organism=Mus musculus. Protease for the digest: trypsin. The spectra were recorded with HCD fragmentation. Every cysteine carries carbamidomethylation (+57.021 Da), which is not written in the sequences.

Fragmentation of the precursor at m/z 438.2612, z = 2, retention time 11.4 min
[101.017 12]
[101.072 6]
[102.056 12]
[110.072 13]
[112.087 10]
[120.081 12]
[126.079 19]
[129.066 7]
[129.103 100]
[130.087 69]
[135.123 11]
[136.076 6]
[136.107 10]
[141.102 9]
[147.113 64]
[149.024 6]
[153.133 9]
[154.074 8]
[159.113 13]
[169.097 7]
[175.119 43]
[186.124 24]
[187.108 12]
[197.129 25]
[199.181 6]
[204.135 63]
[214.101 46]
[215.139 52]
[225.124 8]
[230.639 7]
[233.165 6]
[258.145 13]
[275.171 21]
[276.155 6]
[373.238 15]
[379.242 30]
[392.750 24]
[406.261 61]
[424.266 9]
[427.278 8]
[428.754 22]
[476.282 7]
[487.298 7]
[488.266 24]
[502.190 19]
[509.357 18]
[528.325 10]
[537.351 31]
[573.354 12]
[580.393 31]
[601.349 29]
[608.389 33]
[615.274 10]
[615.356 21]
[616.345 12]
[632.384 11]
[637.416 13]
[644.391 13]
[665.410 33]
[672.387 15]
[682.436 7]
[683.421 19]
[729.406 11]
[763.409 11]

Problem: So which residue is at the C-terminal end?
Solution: Lysine, i.e. K.

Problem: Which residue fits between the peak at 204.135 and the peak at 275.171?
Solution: Delta = 71.036; match: alanine (A) (residue mass 71.037).

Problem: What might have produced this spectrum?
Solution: M[+15.9949]RALLAGK
Estimated confidence: 99%
Lower-ranked matches: nothing close

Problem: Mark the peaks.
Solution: 112.087 imm R-NH3, 129.103 y1-H2O, 130.087 y1-NH3, 147.113 y1, 186.124 y2-H2O, 187.108 y2-NH3, 204.135 y2, 258.145 y3-NH3, 275.171 y3, 406.261 precursor-CH4SO^2+, 424.266 b4-CH4SO, 488.266 b4, 537.351 b5-CH4SO, 573.354 a5, 601.349 b5, 608.389 b6-CH4SO, 644.391 a6, 665.410 b7-CH4SO, 672.387 b6, 729.406 b7

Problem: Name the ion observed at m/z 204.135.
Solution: The signal at m/z 204.135 is annotated y2: the last 2 residues (GK), charge 1+.

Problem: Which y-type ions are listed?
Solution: y1, y2 and y3.